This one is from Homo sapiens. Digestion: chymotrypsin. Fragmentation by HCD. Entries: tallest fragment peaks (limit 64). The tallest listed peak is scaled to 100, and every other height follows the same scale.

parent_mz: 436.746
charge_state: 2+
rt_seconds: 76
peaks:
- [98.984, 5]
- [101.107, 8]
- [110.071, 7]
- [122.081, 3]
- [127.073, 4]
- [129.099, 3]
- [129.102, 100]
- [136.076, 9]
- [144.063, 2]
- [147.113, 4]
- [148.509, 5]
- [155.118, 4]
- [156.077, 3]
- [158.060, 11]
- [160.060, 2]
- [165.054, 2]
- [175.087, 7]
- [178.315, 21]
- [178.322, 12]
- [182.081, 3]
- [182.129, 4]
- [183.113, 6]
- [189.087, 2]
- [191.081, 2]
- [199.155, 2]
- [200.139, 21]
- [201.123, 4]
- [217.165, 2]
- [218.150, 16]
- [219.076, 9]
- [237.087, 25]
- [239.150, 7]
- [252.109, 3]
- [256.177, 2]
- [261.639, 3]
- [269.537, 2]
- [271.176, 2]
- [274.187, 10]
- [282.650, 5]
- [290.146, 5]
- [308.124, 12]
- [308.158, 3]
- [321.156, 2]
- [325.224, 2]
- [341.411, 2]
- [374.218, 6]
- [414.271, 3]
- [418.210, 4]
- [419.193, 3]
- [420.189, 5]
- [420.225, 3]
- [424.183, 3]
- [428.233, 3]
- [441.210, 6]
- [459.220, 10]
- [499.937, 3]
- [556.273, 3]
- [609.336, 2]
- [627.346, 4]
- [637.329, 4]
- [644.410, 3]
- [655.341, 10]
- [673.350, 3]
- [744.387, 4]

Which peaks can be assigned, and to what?
a1 = 101.11 | b2-H2O = 182.13 | b2-NH3 = 183.11 | b2 = 200.14 | y2-NH3 = 201.12 | y2 = 218.15 | internal PVK = 325.22 | y4 = 414.27 | prec-NH3²⁺ = 428.23 | b5-H2O = 441.21 | b5 = 459.22 | b6 = 556.27 | a7 = 627.35 | b7-H2O = 637.33 | b7 = 655.34 | y7 = 673.35 | y8 = 744.39

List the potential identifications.
KADGSPVKA 99%

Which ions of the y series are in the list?
y2, y4, y7 and y8.